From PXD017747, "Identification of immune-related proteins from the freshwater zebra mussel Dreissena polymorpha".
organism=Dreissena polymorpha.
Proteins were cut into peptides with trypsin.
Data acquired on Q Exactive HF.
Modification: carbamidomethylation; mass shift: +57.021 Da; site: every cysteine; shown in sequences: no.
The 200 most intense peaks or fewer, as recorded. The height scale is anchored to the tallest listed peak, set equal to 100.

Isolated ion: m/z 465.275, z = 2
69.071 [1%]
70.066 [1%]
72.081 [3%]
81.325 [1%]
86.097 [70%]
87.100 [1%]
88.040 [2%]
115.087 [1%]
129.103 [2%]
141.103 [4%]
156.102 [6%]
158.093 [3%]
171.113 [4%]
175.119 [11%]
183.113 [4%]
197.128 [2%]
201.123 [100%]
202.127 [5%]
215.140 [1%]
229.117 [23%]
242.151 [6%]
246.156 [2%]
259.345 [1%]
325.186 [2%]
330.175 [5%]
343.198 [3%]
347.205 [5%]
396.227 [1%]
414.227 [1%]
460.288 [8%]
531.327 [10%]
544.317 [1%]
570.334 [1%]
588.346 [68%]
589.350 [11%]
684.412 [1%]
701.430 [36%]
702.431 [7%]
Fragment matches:
201.123,a2
86.097,imm(L/I)
588.346,y6
701.430,y7
229.117,b2
175.119,y1
589.350,y6 isotope
531.327,y5
460.288,y4
702.431,y7 isotope
242.151,internal IGA
347.205,y3
202.127,a2 isotope
330.175,y3-17
171.113,internal IG
158.093,y1-17
343.198,internal GALT
246.156,y2
197.128,internal LT-18
88.040,a1
87.100,imm(L/I) isotope
570.334,y6-18
684.412,y7-17
215.140,internal LT
Rank 1: DIIGALTAR (confident, 99%)
Molecular formula: C40H72N12O13
Explained intensity: 93%
Bonds covered: 7 of 8